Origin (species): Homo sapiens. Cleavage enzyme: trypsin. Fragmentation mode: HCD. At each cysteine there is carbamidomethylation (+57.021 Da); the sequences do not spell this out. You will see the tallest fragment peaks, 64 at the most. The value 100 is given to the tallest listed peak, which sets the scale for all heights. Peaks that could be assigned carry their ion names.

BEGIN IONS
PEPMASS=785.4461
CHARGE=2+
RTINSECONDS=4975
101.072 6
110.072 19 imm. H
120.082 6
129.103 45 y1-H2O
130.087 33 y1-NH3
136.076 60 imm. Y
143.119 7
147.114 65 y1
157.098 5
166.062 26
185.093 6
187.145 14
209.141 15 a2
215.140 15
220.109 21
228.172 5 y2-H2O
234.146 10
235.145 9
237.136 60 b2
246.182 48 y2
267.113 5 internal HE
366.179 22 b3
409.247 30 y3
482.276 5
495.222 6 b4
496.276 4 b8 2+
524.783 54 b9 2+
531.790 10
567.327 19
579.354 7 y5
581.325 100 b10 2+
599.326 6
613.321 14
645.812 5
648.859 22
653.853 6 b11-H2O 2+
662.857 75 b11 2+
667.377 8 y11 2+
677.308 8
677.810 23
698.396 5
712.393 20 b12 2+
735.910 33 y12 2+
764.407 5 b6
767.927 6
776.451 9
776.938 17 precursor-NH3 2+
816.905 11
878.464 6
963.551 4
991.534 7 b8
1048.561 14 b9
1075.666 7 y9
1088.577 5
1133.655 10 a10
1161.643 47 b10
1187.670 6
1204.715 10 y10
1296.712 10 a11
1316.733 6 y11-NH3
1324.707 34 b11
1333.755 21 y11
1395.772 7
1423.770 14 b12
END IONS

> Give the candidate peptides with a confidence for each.
VHEELRNLGLYVK
Assignment confidence: near certain

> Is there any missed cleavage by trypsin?
The sequence shows 1: after R6.